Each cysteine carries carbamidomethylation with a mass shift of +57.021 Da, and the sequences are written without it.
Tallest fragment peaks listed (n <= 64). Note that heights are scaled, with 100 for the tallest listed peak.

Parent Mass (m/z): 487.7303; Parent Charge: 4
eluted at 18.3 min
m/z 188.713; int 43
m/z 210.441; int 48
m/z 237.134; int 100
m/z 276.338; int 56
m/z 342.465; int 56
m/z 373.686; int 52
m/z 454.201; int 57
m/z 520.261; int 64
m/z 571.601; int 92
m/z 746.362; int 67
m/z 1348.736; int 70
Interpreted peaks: b2 at 237.134; y6 at 746.362; y4 at 520.261; y6^2 at 373.686
Proposed peptides:
1. VHTGERPHQCPECGKR [60%]
Neutral mass: 1946.892 Da

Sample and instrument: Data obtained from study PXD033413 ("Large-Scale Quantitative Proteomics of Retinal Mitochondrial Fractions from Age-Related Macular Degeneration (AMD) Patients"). Sample: Homo sapiens. Proteins were cut into peptides with trypsin. The spectra were recorded on Orbitrap Fusion Lumos.